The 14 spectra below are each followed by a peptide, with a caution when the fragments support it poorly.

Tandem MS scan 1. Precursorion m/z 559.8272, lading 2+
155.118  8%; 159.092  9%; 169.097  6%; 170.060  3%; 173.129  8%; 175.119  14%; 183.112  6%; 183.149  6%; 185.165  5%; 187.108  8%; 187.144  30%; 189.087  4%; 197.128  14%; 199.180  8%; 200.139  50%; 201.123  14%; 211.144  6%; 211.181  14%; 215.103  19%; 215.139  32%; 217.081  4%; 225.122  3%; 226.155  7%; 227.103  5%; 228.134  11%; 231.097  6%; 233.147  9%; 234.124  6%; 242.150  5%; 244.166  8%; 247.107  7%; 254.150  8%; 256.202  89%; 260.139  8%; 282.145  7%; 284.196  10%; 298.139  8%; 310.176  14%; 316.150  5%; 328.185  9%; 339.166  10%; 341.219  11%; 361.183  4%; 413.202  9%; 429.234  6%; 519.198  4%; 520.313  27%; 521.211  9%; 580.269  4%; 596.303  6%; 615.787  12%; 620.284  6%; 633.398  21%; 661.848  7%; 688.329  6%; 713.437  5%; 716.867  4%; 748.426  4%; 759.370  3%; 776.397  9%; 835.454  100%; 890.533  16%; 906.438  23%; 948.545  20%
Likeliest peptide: (+57.02)-LISDLPIYK, 85%
Peaks accounted for: y2 +YK at 310.176, y4 +PI at 520.313, y5 +L at 633.398, y6 +D at 748.426, y7 +S at 835.454, y8 +I at 948.545, b2 +(+57.02)-LI at 284.196, a2 at 256.202, internal-ISD-H2O at 298.139, internal-ISD at 316.150, internal-SDLP at 413.202, internal-ISDL at 429.234

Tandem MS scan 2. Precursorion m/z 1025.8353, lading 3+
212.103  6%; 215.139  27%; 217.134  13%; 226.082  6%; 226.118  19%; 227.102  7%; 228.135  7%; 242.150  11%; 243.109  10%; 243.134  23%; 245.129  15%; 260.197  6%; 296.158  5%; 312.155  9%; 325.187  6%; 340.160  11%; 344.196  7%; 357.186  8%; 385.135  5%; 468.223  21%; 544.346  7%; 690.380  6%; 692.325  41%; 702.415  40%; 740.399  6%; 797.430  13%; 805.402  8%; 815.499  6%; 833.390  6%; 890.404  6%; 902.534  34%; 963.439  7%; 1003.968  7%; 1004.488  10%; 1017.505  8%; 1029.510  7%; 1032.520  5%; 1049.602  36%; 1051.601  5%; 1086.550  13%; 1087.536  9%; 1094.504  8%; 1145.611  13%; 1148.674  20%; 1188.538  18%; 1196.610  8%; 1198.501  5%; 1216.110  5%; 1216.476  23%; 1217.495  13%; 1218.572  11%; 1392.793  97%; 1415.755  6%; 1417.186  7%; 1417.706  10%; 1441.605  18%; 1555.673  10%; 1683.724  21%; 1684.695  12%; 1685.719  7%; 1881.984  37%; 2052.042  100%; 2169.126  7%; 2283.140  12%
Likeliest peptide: unknown

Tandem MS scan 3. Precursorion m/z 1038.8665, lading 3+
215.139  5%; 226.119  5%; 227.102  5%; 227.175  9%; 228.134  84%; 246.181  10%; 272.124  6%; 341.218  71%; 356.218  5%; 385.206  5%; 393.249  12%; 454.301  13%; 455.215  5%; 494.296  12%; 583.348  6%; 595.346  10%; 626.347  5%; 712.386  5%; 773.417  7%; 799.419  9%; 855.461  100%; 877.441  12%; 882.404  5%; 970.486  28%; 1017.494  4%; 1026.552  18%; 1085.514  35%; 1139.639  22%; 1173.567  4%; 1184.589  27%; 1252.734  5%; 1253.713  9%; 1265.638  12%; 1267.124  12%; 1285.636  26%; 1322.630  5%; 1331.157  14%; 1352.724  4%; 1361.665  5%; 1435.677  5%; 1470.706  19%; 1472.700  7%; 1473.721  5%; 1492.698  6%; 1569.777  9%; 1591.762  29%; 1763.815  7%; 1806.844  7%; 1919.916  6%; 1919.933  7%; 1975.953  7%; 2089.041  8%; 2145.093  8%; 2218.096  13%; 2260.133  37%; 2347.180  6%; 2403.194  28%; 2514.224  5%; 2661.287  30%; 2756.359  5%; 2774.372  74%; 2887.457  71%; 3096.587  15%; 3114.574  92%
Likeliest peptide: no peptide assigned

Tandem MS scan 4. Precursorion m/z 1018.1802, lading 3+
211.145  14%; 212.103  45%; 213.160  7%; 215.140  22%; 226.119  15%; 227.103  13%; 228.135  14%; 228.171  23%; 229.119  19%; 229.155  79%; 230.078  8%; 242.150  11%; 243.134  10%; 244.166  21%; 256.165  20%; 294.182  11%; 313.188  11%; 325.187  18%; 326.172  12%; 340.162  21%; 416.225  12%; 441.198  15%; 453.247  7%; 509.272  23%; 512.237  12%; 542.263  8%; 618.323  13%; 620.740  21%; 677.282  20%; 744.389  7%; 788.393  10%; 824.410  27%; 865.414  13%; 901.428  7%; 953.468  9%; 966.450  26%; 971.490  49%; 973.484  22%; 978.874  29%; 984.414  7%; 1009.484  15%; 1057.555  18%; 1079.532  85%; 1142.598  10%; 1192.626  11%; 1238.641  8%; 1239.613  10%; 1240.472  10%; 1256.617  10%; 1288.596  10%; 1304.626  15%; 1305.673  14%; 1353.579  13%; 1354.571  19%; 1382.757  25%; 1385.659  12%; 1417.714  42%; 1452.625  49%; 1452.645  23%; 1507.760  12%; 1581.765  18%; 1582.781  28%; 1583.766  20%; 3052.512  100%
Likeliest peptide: TSTGSTSTVLFSTQAPVEDAVFSEVTNFK via the M+2 peak, 85%
Peaks accounted for: y2 +FK at 294.182, y4 +TN at 509.272, y7 +SEV at 824.410, y8 +F at 971.490, y11 +DAV at 1256.617, y12 +E at 1385.659, y8-H2O at 953.468

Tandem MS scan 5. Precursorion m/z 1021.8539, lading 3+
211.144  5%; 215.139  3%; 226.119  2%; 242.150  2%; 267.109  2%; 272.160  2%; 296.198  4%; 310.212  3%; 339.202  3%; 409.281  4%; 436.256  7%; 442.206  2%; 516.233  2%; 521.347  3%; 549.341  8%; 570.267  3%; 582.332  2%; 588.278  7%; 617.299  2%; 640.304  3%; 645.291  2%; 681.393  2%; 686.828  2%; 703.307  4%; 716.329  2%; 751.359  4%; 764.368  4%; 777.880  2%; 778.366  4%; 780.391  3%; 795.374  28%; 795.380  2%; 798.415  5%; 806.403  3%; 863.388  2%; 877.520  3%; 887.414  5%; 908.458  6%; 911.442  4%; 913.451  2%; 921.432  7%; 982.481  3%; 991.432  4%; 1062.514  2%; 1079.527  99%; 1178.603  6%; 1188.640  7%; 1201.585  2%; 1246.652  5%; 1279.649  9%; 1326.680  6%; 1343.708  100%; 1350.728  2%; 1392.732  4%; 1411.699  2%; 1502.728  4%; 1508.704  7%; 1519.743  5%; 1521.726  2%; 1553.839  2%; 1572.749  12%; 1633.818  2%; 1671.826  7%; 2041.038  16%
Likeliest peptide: no reliable match

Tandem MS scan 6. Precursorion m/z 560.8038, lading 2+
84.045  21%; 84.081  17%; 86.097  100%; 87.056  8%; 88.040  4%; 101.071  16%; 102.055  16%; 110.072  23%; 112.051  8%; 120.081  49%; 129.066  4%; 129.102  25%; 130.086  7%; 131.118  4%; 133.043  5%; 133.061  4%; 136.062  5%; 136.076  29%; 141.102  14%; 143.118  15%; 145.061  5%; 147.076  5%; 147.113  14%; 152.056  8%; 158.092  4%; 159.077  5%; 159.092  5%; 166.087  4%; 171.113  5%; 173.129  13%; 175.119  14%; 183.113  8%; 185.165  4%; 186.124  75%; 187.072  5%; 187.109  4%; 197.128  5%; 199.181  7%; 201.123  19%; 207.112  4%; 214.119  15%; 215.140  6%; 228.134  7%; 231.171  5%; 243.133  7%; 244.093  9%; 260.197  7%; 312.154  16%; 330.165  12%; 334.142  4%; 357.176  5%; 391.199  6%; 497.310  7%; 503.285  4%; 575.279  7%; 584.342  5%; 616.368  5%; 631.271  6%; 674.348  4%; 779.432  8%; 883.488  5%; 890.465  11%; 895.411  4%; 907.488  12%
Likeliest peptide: (+57.02)-GVQYLNEIK, 65%
Peaks accounted for: y1 +K at 147.113, y2 +I at 260.197, y4 +NE at 503.285, y5 +L at 616.368, y6 +Y at 779.432, y7 +Q at 907.488, b2 +(+57.02)-GV at 214.119, y1-H2O at 129.102, y1-NH3 at 130.086, y7-NH3 at 890.465, a1 at 87.056, a2 at 186.124, internal-LNE at 357.176, internal-VQY at 391.199, immonium E-H2O at 84.045, immonium K-NH3 at 84.081, immonium L/I at 86.097, immonium Q at 101.071, immonium E at 102.055, immonium Y at 136.076

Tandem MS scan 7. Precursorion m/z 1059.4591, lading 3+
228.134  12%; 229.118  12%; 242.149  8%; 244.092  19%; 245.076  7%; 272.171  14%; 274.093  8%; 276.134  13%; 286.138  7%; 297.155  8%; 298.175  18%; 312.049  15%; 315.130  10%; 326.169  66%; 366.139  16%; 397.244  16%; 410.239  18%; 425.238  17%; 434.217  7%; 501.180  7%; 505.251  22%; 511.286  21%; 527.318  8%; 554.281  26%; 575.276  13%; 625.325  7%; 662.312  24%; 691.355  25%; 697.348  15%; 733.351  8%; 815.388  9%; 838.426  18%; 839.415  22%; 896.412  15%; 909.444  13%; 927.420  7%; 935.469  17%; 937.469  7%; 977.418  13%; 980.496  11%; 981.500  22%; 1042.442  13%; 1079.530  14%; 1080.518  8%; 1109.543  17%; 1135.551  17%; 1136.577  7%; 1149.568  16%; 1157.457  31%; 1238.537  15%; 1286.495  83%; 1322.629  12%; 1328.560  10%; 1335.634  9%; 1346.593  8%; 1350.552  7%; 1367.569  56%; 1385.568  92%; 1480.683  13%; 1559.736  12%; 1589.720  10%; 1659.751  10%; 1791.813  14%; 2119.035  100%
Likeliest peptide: (+57.02)-APLATGEDDDDEVPDLVENFDEASKNEAN, 65%
Peaks accounted for: y5 at 575.276, y6 +S at 662.312, y7 +A at 733.351, y9 +DE at 977.418, y11 +NF at 1238.537, y12 +E at 1367.569, y16 at 1791.813, y16(2+) at 896.412, b4 at 410.239, b5 +T at 511.286, b7 +GE at 697.348, b9 +DD at 927.420, b10 +D at 1042.442, b11 +D at 1157.457, b12 +E at 1286.495, b13 +V at 1385.568, y3-H2O at 315.130, y12-NH3 at 1350.552, internal-EVP at 326.169, internal-VPDL at 425.238, internal-PDLVE at 554.281

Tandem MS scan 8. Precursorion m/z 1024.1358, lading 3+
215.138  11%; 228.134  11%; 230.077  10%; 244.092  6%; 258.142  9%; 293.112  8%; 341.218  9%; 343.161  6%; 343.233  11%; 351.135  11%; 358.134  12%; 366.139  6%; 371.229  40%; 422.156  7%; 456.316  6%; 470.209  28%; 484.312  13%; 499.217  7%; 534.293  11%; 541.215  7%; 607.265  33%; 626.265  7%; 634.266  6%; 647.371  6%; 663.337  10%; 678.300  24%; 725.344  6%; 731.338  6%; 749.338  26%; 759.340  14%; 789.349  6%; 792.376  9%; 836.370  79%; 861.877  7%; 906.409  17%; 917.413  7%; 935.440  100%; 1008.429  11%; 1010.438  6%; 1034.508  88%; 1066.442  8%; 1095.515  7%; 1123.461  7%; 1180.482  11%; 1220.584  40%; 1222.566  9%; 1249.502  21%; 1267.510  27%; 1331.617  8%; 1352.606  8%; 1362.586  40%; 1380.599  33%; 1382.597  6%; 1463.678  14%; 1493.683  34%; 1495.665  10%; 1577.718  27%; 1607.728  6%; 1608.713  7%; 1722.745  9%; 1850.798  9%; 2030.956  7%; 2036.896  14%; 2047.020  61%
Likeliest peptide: SLNSGYHFC(+57.02)GGSLINDQWVVSAAHC(+57.02)YK, 99%
Peaks accounted for: y3 +C(+57.02)YK at 470.209, y4 +H at 607.265, y5 +A at 678.300, y6 +A at 749.338, y7 +S at 836.370, y8 +V at 935.440, y9 +V at 1034.508, y10 +W at 1220.584, y12 +DQ at 1463.678, y13 +N at 1577.718, y13(2+) at 789.349, b7 at 759.340, b8 +F at 906.409, b9 +C(+57.02) at 1066.442, b10 +G at 1123.461, b11 +G at 1180.482, b12 +S at 1267.510, b12(2+) at 634.266, b13 +L at 1380.599, b14 +I at 1493.683, b15 +N at 1607.728, b16 +D at 1722.745, b16(2+) at 861.877, b17 +Q at 1850.798, b18 +W at 2036.896, y11-NH3 at 1331.617, b12-H2O at 1249.502, b13-H2O at 1362.586, b18-NH3(2+) at 1010.438, a13 at 1352.606, internal-LN at 228.134, internal-ND at 230.077, internal-DQ at 244.092, internal-GSL at 258.142, internal-LIN at 341.218, internal-IND at 343.161, internal-NDQ at 358.134, internal-GSLI at 371.229

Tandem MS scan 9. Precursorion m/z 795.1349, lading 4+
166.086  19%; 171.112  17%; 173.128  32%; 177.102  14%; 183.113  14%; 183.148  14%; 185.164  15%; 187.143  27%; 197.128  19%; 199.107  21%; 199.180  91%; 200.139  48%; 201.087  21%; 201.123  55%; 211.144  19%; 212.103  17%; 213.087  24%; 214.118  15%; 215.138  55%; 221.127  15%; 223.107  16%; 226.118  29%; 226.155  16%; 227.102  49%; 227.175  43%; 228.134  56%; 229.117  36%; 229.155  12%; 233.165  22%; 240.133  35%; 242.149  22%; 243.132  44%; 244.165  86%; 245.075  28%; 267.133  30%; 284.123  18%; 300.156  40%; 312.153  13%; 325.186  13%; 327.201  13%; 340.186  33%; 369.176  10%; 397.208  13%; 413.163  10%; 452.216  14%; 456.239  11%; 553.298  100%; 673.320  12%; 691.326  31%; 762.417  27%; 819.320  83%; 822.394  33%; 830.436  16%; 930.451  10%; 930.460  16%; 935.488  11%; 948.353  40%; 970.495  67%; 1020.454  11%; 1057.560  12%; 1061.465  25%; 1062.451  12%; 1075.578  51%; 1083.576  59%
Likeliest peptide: no confident match

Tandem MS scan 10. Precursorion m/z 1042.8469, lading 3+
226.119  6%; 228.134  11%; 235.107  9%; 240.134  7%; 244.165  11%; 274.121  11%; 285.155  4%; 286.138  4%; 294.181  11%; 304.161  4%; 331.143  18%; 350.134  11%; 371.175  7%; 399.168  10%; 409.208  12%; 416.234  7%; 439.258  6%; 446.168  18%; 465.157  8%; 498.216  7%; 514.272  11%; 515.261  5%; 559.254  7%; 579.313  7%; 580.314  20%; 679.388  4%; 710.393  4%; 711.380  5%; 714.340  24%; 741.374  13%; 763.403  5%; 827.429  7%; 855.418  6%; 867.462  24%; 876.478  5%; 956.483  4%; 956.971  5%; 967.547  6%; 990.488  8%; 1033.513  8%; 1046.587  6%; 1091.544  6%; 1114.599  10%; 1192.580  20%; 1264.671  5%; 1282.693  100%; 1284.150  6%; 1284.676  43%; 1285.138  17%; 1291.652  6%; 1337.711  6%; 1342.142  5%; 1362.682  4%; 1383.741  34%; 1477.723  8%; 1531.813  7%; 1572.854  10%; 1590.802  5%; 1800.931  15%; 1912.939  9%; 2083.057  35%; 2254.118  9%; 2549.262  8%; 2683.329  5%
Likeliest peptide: IC(+57.02)GLDPSSTLGIYFEVVNQHN(+0.98)APVPQGGR, 70%; alternatively IC(+57.02)GLDPSSTLGIYFEVVNQHNAPVPQ(+0.98)GGR, 10%
Localization is not certain.
Peaks accounted for under the best match: y5 at 514.272, y7 +PV at 710.393, y10 +HN(+0.98)A at 1033.513, y17 at 1912.939, y17(2+) at 956.971, y19 +GI at 2083.057, y22(2+) +STL at 1192.580, y25 +DPS at 2683.329, y25(2+) at 1342.142, b2 +IC(+57.02) at 274.121, b3 +G at 331.143, b5 +LD at 559.254

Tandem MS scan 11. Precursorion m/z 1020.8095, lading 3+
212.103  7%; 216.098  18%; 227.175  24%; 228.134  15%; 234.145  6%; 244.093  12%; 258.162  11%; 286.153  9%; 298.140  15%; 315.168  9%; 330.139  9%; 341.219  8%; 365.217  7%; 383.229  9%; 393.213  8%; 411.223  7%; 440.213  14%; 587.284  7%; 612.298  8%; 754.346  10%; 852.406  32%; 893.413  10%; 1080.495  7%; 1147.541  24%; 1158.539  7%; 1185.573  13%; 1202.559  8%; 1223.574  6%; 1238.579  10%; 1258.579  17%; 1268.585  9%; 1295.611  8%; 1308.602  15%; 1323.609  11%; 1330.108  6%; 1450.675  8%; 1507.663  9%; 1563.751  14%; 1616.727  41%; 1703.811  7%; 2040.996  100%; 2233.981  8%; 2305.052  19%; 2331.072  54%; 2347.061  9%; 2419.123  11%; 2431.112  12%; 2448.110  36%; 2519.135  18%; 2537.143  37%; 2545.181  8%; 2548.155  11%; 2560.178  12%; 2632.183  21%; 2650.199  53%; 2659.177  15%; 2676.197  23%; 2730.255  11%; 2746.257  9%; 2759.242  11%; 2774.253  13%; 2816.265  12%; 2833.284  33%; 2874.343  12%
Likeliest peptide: ILNEDGSPN(+0.98)LDFKPEDQPHFDIKDEF, 65%
Peaks accounted for: y9 at 1147.541, y13 at 1616.727, y20 at 2419.123, y21(2+) +G at 1238.579, b2 +IL at 227.175, b3 +N at 341.219, b16(2+) at 893.413, y10-NH3 at 1258.579, y24-H2O at 2816.265

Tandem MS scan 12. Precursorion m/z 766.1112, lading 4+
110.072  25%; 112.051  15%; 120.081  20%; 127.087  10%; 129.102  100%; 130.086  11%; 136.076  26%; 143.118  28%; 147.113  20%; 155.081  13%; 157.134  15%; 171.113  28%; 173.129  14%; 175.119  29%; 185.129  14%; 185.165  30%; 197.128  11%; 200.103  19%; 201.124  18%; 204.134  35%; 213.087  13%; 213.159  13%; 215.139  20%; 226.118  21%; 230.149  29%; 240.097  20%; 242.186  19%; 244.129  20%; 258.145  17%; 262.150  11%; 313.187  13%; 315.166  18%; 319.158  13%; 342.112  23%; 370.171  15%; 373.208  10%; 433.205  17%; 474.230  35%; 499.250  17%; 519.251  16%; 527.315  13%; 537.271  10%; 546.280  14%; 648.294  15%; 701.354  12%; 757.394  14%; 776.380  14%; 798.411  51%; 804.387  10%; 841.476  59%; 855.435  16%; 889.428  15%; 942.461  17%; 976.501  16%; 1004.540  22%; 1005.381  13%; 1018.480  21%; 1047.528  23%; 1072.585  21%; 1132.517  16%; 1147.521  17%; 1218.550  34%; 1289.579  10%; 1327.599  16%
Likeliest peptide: GPSGAP(+15.99)GPDGNKGEAGAVGAP(+15.99)GSAGASGPGGLP(+15.99)GER, 35%
Peaks accounted for: y1 +R at 175.119, y4 +P(+15.99)GE at 474.230, y7 +GGL at 701.354, y8 +P at 798.411, y9 +G at 855.435, y10 +S at 942.461, b2 +GP at 155.081, b5 +SGA at 370.171, b28(2+) at 1132.517, y19-H2O(2+) at 804.387, a2 at 127.087

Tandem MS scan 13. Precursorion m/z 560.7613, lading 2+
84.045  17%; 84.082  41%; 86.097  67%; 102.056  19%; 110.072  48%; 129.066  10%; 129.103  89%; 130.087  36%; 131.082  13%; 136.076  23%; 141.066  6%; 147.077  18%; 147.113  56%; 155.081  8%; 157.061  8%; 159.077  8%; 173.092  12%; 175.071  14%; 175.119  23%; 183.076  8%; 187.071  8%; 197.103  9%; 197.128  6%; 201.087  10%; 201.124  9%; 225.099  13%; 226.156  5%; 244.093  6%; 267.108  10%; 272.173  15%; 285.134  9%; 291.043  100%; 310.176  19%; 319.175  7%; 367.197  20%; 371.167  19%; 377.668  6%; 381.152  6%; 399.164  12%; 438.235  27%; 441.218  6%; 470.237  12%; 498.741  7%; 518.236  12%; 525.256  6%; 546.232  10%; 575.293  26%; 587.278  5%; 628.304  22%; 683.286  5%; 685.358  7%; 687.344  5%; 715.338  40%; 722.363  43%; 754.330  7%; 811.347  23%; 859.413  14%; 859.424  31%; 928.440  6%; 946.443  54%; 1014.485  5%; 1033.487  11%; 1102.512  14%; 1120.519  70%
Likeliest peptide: SSSHFHAGYK, 99%
Peaks accounted for: y1 +K at 147.113, y2 +Y at 310.176, y3 +G at 367.197, y4 +A at 438.235, y5 +H at 575.293, y6 +F at 722.363, y7 +H at 859.424, y9 +SS at 1033.487, b2 +SS at 175.071, b4 +SH at 399.164, b5 +F at 546.232, b6 +H at 683.286, b7 +A at 754.330, b7(2+) at 377.668, b8 +G at 811.347, y1-H2O at 129.103, y1-NH3 at 130.087, y8-H2O at 928.440, b2-H2O at 157.061, b3-H2O at 244.093, b4-H2O at 381.152, a2 at 147.077, a4 at 371.167, a5 at 518.236, precursor at 1120.519, internal-AG at 129.066, internal-SH-CO at 197.103, internal-SH at 225.099, internal-HF at 285.134, immonium K-NH3 at 84.082, immonium H at 110.072, immonium Y at 136.076

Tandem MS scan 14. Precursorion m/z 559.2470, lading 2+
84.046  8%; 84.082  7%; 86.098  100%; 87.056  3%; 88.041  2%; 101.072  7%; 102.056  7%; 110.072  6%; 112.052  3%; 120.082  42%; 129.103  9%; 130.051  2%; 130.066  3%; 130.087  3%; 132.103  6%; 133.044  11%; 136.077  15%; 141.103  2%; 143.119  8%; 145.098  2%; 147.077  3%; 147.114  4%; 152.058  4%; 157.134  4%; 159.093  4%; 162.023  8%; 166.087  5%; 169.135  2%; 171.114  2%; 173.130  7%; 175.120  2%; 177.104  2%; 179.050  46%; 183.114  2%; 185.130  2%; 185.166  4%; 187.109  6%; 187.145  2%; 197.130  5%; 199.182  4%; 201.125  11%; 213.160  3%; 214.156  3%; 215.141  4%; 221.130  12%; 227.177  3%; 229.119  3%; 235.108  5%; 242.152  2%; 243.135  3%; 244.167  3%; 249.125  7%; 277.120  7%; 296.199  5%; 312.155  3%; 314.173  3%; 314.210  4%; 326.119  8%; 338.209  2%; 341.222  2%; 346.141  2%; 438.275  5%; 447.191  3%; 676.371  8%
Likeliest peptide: no confident match

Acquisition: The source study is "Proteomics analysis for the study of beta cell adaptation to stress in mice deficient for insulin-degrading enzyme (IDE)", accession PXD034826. Species sampled: Mus musculus. Digestion of the proteins employed trypsin. Recorded on timsTOF. Fragments with a clear isotope pattern were recalculated as singly charged ions.